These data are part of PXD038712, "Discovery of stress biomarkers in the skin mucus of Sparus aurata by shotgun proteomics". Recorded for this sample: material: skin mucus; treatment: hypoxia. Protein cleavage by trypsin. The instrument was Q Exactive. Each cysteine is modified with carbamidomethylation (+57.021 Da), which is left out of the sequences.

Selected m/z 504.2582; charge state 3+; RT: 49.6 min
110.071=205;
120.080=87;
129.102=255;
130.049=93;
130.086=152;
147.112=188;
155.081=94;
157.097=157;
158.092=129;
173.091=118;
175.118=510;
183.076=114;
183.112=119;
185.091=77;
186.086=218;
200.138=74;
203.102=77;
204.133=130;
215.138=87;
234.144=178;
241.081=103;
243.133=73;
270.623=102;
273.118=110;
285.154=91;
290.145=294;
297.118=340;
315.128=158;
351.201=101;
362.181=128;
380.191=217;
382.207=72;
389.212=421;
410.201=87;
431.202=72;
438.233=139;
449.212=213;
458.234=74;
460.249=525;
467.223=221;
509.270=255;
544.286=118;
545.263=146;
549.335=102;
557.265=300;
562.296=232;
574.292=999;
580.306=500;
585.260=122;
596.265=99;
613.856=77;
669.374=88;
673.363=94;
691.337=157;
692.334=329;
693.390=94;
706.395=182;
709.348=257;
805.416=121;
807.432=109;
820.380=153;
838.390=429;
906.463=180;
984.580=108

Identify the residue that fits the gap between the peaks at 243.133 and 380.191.
Gap 137.058: histidine (H), residue mass 137.059.

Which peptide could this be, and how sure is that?
#1 EIHSLEEVNAVDR (prob. 90%)

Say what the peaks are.
ion	m/z
y1 +R	175.118
y2 +D	290.145
y3 +V	389.212
y4 +A	460.249
y5 +N	574.292
y6 +V	673.363
b2 +EI	243.133
b3 +H	380.191
b4 +S	467.223
b5 +L	580.306
b6 +E	709.348
b7 +E	838.390
y1-NH3	158.092
y2-NH3	273.118
y5-NH3	557.265
b3-H2O	362.181
b4-H2O	449.212
b5-H2O	562.296
b6-H2O	691.337
b7-H2O	820.380
a2	215.138
internal NA	186.086
internal VNA	285.154
imm(H)	110.071

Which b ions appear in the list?
b2, b3, b4, b5, b6 and b7.

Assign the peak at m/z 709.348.
Ion b6 is the peak at m/z 709.348: the first 6 residues (EIHSLE), charge 1+.

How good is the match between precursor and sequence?
Theoretical m/z 504.2547; mass error +6.9 ppm.

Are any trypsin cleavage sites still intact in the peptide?
No.